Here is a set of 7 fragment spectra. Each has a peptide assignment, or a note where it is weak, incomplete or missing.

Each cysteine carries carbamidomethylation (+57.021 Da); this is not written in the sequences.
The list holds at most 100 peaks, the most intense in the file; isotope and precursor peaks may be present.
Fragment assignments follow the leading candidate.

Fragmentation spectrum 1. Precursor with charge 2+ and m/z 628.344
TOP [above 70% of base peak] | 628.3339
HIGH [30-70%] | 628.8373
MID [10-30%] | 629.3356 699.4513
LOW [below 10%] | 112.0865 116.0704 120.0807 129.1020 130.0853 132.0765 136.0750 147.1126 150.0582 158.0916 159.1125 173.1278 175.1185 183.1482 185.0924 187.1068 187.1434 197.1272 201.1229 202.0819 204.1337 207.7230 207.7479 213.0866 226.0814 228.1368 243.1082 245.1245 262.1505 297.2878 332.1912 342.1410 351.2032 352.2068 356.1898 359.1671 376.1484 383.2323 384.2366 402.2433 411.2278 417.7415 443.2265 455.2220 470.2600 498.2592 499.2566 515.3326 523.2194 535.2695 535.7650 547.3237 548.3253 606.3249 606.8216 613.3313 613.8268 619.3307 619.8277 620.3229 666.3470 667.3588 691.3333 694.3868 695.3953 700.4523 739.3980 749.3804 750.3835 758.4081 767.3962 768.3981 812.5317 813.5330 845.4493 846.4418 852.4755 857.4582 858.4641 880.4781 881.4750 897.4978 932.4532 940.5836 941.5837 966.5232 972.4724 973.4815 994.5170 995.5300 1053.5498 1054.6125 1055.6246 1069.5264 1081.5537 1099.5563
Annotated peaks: no assignments
Proposed peptide: not identified

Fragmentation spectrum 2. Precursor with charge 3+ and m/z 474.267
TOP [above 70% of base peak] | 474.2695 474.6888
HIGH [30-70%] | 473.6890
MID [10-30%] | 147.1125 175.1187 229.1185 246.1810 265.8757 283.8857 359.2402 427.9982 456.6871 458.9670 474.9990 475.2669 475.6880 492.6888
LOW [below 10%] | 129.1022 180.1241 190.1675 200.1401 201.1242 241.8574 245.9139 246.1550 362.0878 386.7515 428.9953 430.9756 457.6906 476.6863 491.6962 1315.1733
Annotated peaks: no assignments
Proposed peptide: not identified

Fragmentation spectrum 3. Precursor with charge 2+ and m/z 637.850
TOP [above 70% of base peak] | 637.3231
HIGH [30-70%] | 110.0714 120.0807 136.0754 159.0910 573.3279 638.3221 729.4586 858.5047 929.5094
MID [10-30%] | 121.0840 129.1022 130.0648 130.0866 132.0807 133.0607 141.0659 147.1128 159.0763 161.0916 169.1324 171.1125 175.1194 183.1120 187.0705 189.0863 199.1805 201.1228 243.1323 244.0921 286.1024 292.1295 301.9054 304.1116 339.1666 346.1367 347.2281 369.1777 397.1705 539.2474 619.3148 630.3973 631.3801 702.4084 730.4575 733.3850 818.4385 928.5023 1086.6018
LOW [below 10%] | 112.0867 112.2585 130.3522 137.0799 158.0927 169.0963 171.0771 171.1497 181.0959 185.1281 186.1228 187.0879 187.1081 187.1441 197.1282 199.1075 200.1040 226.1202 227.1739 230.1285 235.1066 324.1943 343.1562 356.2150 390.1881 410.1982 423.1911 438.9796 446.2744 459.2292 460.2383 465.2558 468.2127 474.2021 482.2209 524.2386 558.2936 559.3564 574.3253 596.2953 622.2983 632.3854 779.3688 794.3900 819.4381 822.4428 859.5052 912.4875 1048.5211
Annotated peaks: y1 +R 175.12, y4 +ITG 446.27, y5 +I 559.36, y6 +A 630.40, y7 +V 729.46, y8 +E 858.50, y10 +DI 1086.60, b2 +TS 189.09, b3 +D 304.11, y1-NH3 158.09, b2-H2O 171.08, b3-H2O 286.10, a2 161.09, imm. R-NH3 112.09, y7 isotope 730.46, y8 isotope 859.51
Proposed peptide: TSDIEVAIITGR
Confidence in the match: high, 98%
PTMs: none
Chemical formula: C54H95N15O20
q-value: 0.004

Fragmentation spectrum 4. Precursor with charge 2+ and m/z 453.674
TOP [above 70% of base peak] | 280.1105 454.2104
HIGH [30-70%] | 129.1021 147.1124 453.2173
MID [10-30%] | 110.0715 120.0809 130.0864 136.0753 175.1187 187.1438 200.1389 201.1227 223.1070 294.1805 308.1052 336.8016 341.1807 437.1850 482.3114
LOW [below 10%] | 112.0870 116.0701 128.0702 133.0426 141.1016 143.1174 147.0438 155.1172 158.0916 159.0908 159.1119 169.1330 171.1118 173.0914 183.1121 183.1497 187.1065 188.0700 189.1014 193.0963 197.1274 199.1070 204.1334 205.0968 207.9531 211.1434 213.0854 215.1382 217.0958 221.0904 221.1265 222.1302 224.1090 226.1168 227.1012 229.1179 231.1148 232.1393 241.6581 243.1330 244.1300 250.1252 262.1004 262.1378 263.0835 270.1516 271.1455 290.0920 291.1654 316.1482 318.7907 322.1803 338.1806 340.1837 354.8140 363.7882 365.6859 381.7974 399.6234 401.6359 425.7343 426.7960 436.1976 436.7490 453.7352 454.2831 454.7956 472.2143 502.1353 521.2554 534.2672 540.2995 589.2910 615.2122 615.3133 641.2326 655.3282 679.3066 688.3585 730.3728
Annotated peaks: no assignments
Proposed peptide: no peptide assigned

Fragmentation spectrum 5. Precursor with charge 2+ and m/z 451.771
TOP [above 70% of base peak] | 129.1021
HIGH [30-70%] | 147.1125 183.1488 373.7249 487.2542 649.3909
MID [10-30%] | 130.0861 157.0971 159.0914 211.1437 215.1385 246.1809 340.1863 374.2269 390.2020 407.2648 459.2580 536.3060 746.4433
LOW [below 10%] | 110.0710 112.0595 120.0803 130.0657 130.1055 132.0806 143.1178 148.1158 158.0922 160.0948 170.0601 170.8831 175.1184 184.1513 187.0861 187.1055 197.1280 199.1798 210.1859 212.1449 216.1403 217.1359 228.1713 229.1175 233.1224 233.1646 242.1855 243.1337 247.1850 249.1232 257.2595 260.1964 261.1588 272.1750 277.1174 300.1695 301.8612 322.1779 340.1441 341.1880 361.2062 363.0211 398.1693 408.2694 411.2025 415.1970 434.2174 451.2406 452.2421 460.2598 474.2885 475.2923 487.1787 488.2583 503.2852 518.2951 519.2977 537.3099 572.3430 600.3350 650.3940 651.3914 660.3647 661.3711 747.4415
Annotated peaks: y1 +K 147.11, y2 +I 260.20, y3 +F 407.26, y4 +E 536.31, y5 +L 649.39, y6 +P 746.44, y6++ 373.72, b2 +GV 157.10, y1-NH3 130.09, y2-H2O 242.19, y4-H2O 518.30, a2 129.10, PL-CO internal 183.15, VP internal 197.13, PL internal 211.14, LE-CO internal 215.14, FI-CO internal 233.16, LE internal 243.13, EF-CO internal 249.12, FI internal 261.16, EF internal 277.12, PLE-H2O internal 322.18, PLE internal 340.19, LEF internal 390.20, PLEF internal 487.25, LEFI internal 503.29, PLEFI internal 600.34, imm. F 120.08, a2 isotope 130.11, y1 isotope 148.12, PL-CO internal isotope 184.15, PL internal isotope 212.14, LE-CO internal isotope 216.14, PLE internal isotope 341.19, y6++ isotope 374.23, y3 isotope 408.27, PLEF internal isotope 488.26, y4-H2O isotope 519.30, y4 isotope 537.31, y5 isotope 650.39, y5 2nd isotope 651.39, y6 isotope 747.44
Proposed peptide: GVPLEFIK
Confidence in the match: fairly high, 95%
PTMs: none
Chemical formula: C44H71N9O11
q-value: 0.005

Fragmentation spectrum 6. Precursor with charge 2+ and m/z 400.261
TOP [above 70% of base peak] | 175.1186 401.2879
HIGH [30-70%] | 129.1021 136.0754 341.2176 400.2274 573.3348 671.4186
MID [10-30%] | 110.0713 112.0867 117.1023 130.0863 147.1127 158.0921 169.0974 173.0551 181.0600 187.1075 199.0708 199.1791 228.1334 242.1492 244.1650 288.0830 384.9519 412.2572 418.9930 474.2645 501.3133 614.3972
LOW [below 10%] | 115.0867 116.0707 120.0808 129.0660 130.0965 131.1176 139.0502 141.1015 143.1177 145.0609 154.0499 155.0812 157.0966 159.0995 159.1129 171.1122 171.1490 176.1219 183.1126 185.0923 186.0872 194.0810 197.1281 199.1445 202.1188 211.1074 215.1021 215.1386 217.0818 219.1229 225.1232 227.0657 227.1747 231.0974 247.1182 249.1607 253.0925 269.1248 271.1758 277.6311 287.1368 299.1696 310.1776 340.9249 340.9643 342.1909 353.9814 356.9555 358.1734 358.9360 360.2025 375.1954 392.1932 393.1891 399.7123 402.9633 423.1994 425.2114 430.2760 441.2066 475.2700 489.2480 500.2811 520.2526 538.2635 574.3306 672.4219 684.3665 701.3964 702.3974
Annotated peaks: y1 +R 175.12, y4 +AAI 430.28, y5 +A 501.31, y6 +L 614.40, y7 +G 671.42, y1-NH3 158.09, y2-NH3 271.18, b2-NH3 169.10, GLA internal 242.15, imm. R-NH3 112.09, y1 isotope 176.12, y7 isotope 672.42
Proposed peptide: KGLAAAIR
Confidence in the match: fairly high, 95%
PTMs: none
Chemical formula: C35H66N12O9
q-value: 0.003

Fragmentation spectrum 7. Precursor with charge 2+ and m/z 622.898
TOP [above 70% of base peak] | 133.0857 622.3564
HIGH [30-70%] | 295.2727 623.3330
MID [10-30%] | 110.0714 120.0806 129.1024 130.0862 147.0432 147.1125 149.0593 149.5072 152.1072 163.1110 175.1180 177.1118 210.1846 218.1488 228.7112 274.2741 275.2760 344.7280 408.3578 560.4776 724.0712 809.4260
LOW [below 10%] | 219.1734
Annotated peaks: no assignments
Proposed peptide: unassigned

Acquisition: Cleaved with trypsin. Run on Q Exactive, fragmented with HCD.